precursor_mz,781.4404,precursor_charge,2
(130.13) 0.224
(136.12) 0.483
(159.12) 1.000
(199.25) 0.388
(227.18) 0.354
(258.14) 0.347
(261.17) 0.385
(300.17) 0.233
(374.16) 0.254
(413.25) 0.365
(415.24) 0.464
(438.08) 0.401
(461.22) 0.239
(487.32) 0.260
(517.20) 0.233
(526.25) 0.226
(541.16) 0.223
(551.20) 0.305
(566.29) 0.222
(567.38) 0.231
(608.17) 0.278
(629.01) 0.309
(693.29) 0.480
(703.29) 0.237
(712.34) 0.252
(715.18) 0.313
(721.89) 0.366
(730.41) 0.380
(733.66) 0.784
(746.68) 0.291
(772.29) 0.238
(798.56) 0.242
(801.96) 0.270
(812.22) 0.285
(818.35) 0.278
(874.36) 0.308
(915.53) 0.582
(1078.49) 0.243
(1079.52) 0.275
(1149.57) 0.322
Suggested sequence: IIWAYGQGSVLINK - near certain
Chemical formula: C74H116N18O19; Mass error: -0.1 ppm; Intensity explained: 44%; Bond coverage: 8 of 13; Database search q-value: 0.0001; Protein match: Uncharacterized protein (Tery_2469, Q111Z5); Position in protein: 245-258; Protein's organism: Trichodesmium erythraeum; Precursor neutral mass: 1560.866 Da
Annotated peaks:
(130.13) 0.224 "y1-NH3"
(136.12) 0.483 "immonium Y"
(159.12) 1.000 "immonium W"
(199.25) 0.388 "a2"
(227.18) 0.354 "b2"
(258.14) 0.347 "none"
(261.17) 0.385 "y2"
(300.17) 0.233 "none"
(374.16) 0.254 "y3"
(413.25) 0.365 "b3"
(415.24) 0.464 "none"
(438.08) 0.401 "none"
(461.22) 0.239 "none"
(487.32) 0.260 "y4"
(517.20) 0.233 "none"
(526.25) 0.226 "none"
(541.16) 0.223 "none"
(551.20) 0.305 "none"
(566.29) 0.222 "y11-H2O++"
(567.38) 0.231 "none"
(608.17) 0.278 "none"
(629.01) 0.309 "none"
(693.29) 0.480 "none"
(703.29) 0.237 "none"
(712.34) 0.252 "y7-H2O"
(715.18) 0.313 "none"
(721.89) 0.366 "none"
(730.41) 0.380 "y7"
(733.66) 0.784 "none"
(746.68) 0.291 "none"
(772.29) 0.238 "prec-H2O++"
(798.56) 0.242 "none"
(801.96) 0.270 "none"
(812.22) 0.285 "none"
(818.35) 0.278 "none"
(874.36) 0.308 "none"
(915.53) 0.582 "y9"
(1078.49) 0.243 "y10"
(1079.52) 0.275 "none"
(1149.57) 0.322 "y11"

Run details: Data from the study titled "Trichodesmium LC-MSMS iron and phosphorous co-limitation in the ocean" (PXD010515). Species sampled: Trichodesmium erythraeum IMS101. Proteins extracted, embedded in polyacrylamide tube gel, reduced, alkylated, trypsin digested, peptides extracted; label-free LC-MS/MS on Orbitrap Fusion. Sample conditions: strain: IMS101. Protease used: trypsin. The mass spectrometer used for acquisition was Orbitrap Fusion. Fragment tolerance: 0.5 m/z.